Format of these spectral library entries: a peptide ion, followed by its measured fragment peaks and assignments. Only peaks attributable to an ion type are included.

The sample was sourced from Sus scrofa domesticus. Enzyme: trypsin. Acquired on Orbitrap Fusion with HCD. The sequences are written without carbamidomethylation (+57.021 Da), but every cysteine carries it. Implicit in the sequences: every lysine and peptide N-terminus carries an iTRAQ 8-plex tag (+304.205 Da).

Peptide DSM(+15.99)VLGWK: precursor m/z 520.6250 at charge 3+
159.092 443 immonium W
216.113 94 internal-GW-CO
244.109 61 internal-GW
310.687 99 y(2)-NH3++
319.200 20 y(2)++
420.235 374 b(1)
451.314 861 y(1)
479.272 40 a(2)
489.257 426 b(2)-H2O
507.267 377 b(2)
562.307 90 y(7)-NH3++
590.303 241 b(3)-CH4SO
636.291 164 b(3)-H2O
637.393 150 y(2)
654.303 999 b(3)
689.373 127 b(4)-CH4SO
694.415 460 y(3)
725.376 185 a(4)
753.371 386 b(4)
802.460 39 b(5)-CH4SO
807.499 73 y(4)
859.477 48 b(6)-CH4SO
866.455 48 b(5)
923.475 54 b(6)
Posterior probability: 0.99

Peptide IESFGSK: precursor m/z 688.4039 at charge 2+
390.298 169 a(1)
418.293 999 b(1)
451.314 330 y(1)
538.347 60 y(2)
547.337 198 b(2)
595.369 225 y(3)
616.360 65 b(3)-H2O
634.370 101 b(3)
742.433 58 y(4)
763.424 48 b(4)-H2O
781.432 44 b(4)
829.470 96 y(5)
838.451 94 b(5)
925.498 67 b(6)
940.506 44 y(6)-H2O
958.518 132 y(6)
Posterior probability: 0.99